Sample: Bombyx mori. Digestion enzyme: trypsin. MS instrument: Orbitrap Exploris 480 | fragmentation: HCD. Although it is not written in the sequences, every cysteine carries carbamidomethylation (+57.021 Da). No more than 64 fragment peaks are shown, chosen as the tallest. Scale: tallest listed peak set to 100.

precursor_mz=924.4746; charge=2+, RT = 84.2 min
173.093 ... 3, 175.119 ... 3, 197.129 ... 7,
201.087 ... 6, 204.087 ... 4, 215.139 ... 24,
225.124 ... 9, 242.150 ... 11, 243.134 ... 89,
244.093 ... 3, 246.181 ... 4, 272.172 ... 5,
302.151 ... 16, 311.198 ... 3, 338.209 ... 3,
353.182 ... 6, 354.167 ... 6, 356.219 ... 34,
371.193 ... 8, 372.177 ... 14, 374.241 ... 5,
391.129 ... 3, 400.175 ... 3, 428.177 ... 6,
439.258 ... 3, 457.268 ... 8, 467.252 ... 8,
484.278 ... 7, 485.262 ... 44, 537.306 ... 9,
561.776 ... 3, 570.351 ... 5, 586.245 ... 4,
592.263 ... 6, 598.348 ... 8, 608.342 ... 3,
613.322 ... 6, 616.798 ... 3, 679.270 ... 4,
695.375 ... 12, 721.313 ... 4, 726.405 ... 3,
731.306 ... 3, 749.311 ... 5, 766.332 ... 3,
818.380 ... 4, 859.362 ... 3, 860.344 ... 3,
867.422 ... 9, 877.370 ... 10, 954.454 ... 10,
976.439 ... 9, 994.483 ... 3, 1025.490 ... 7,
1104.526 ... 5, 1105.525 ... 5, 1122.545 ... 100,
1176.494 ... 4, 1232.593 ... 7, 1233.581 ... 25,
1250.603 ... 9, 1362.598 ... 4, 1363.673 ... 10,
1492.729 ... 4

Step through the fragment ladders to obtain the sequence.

Precursor record: m/z 924.4746 | charge 2+ | neutral mass 1846.935 Da.

Here is the y series, read from the C-terminus and starting from water plus a proton (19.018):
y2 246.181: +227.163 = a gap consistent with K + V
y3 374.241: +128.060 = Q
y4 537.306: +163.065 = Y
y5 608.342: +71.036 = A
y6 695.375: +87.033 = S
y8 867.422: +172.047 = a gap consistent with D + G
y9 954.454: +87.032 = S
y10 1025.490: +71.036 = A
y11 1122.545: +97.055 = P
y12 1250.603: +128.058 = Q
y14 1492.729: +242.126 = a gap consistent with E + L/I, or K + N
The whole peptide (MH+) lies 355.21 above the last y ion, matching a gap that this step does not resolve

b ladder, read from the N-terminal end, beginning with a proton (1.007):
b2 243.134: +242.127 = a gap consistent with E + L/I, or K + N
b3 356.219: +113.085 = L/I
b4 485.262: +129.043 = E
b5 598.348: +113.086 = L/I
b6 726.405: +128.057 = Q

Sequence with mass gaps: (242.127 Da)LELQPAS(172.047 Da)SAYQ(227.163 Da). L stands for leucine or isoleucine, which have the same mass.

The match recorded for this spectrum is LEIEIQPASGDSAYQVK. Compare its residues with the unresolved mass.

Gap 242.127 -> LE (242.127)
Gap 172.047 -> GD (172.048)
Gap 227.163 -> VK (227.163)
Whole peptide: calculated 1846.931 Da, measured 1846.935.

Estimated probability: 99%
Labelled peaks: y2 +VK at 246.181; y3 +Q at 374.241; y4 +Y at 537.306; y5 +A at 608.342; y6 +S at 695.375; y8 +GD at 867.422; y9 +S at 954.454; y10 +A at 1025.490; y11 +P at 1122.545; y11++ at 561.776; y12 +Q at 1250.603; y14 +EI at 1492.729; b2 +LE at 243.134; b3 +I at 356.219; b4 +E at 485.262; b5 +I at 598.348; b6 +Q at 726.405; y11-H2O at 1104.526; y11-NH3 at 1105.525; y12-H2O at 1232.593; y12-NH3 at 1233.581; y12-H2O++ at 616.798; b2-H2O at 225.124; b3-H2O at 338.209; b4-H2O at 467.252; a2 at 215.139; a4 at 457.268; a5 at 570.351; int. IQ at 242.150; int. EIQ-H2O at 353.182; int. EIE-H2O at 354.167; int. EIQ at 371.193; int. EIE at 372.177; int. PASGD at 428.177; int. IEIQ at 484.278